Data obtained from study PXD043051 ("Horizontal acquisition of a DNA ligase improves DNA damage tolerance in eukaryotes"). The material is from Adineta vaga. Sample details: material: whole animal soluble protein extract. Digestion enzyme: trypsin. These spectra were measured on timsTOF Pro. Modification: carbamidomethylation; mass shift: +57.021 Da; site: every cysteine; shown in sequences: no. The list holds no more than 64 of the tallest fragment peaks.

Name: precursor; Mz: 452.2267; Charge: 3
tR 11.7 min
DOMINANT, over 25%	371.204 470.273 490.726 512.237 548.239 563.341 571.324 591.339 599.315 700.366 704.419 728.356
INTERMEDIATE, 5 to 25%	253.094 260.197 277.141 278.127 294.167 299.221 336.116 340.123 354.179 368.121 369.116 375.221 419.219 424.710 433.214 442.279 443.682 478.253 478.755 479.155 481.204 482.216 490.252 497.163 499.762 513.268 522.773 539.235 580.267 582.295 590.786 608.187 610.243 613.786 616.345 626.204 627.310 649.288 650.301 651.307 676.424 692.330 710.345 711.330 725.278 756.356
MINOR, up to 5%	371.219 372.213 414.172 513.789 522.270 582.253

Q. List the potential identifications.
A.
* RVDVEEHDDIK (very high, 99%)

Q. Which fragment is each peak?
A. 260.197: y2 +IK, 375.221: y3 +D, 490.252: y4 +D, 627.310: y5 +H, 756.356: y6 +E, 371.204: b3 +RVD, 470.273: b4 +V, 599.315: b5 +E, 728.356: b6 +E, 433.214: b7++ +H, 490.726: b8++ +D, 548.239: b9++ +D, 354.179: b3-NH3, 582.295: b5-NH3, 710.345: b6-H2O, 711.330: b6-NH3, 482.216: b8-NH3++, 539.235: b9-H2O++, 442.279: a4, 571.324: a5, 700.366: a6, 253.094: internal HD, 368.121: internal HDD, 481.204: internal HDDI, 497.163: internal EHDD
Likely co-fragmented peptide: HRPSIIHDSYK (3+, m/z 451.57): 294.167: b2, 478.253: b4, 512.237: y4, 591.339: b5, 704.419: b6